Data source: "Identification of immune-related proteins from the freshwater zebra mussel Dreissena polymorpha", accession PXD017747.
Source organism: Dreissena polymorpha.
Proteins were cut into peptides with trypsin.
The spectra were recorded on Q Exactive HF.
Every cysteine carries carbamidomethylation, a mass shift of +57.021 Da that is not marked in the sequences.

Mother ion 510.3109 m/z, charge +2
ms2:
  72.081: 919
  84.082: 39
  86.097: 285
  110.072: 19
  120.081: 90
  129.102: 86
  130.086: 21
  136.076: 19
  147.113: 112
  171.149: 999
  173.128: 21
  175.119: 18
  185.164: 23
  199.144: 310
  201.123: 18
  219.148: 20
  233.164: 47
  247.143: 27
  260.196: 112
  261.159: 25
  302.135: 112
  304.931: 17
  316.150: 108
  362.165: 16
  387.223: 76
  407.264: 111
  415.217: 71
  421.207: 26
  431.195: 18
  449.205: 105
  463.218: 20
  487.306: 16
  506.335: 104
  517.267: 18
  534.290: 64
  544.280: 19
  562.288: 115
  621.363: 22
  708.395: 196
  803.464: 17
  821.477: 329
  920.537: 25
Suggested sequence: VVLSDVFIK
Probability correct: 99%
PTMs: none
Molecular formula: C49H82N10O13
Precursor error: +0.9 ppm
Share of listed intensity explained: 90%
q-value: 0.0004
Protein match: Uncharacterized protein (DPMN_083583, A0A9D3YCU6)
Residues: 243-251
Taxon: Dreissena polymorpha
Observed mass: 1018.607 Da
Peak labels:
* 72.081 = immonium V
* 84.082 = immonium K-NH3
* 86.097 = immonium L/I
* 120.081 = immonium F
* 129.102 = y(1)-H2O
* 130.086 = y(1)-NH3
* 147.113 = y(1)
* 171.149 = a(2)
* 173.128 = internal LS-CO
* 199.144 = b(2)
* 201.123 = internal LS
* 219.148 = internal VF-CO
* 233.164 = internal FI-CO
* 247.143 = internal VF
* 260.196 = y(2)
* 261.159 = internal FI
* 302.135 = internal SDV
* 316.150 = internal LSD
* 407.264 = y(3)
* 415.217 = internal VLSD
* 449.205 = internal SDVF
* 506.335 = y(4)
* 621.363 = y(5)
* 708.395 = y(6)
* 803.464 = y(7)-H2O
* 821.477 = y(7)
* 920.537 = y(8)